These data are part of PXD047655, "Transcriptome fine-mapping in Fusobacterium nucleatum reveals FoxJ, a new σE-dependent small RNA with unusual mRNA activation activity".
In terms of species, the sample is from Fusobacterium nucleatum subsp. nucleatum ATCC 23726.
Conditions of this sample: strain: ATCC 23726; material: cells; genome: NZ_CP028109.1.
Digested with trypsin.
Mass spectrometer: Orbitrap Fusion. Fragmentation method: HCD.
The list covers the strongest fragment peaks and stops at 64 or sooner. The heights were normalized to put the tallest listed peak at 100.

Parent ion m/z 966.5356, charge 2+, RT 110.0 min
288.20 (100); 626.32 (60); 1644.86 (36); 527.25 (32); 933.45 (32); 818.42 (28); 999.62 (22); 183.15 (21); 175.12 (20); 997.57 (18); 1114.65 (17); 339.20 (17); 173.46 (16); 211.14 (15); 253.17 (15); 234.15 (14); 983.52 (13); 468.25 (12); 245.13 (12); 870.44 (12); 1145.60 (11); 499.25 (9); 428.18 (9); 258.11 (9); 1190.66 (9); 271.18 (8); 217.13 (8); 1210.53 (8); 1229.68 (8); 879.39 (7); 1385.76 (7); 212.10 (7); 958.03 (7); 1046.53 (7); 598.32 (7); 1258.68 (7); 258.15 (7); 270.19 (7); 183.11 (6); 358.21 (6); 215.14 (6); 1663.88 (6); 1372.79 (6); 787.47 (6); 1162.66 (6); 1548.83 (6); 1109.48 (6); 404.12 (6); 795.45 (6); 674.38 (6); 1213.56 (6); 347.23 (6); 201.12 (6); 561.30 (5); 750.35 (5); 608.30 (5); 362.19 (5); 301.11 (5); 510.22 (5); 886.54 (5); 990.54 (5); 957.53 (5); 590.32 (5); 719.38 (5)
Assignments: y1 at 175.12, internal LT at 215.14, b2-NH3 at 253.17, b2 at 270.19, y2-NH3 at 271.18, y2 at 288.20, y5 at 561.30, y6 at 674.38, y7 at 787.47, b7 at 818.42, y8 at 886.54, b8 at 933.45, precursor-H2O 2+ at 957.53, precursor-NH3 2+ at 958.03, y9 at 999.62, b9 at 1046.53, y10 at 1114.65, b10 at 1145.60, y11 at 1229.68, b11 at 1258.68, y13 at 1385.76, y14 at 1548.83, b15 at 1644.86
Top candidate: LRNYGVDDIVLLTGDLR
P(correct): 99%
Other possibilities: none close
Modifications: none | Formula: C85H142N24O27 | Backbone bonds with an ion: 12 of 16 | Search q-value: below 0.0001 | Protein: Heavy metal translocating P-type ATPase (HMPREF0397_1123, D5RD38) | Species: Fusobacterium nucleatum | Order taken from the database: L1-R2, G5-V6, T13-D15